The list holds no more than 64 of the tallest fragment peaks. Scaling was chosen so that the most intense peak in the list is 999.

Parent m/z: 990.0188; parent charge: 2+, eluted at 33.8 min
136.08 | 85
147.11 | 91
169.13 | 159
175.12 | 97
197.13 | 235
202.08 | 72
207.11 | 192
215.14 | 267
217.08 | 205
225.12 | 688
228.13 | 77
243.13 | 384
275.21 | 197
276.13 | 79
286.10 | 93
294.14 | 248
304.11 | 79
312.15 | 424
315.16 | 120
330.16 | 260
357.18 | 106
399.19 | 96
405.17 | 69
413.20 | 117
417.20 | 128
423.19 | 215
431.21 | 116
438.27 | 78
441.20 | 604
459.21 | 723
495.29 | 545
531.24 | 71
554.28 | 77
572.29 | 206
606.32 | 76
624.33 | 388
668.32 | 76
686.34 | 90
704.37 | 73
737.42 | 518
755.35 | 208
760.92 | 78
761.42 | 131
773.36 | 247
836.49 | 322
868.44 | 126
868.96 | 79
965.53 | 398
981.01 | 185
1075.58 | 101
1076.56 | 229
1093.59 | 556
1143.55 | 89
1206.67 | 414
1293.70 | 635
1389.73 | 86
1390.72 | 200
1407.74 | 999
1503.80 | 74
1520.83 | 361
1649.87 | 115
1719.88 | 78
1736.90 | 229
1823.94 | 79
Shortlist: no peptide assigned
Neutral mass: 1978.023 Da

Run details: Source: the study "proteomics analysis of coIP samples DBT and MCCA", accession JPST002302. The sample derives from Mus musculus. Digested with trypsin. Which instrument and fragmentation? Q Exactive and HCD.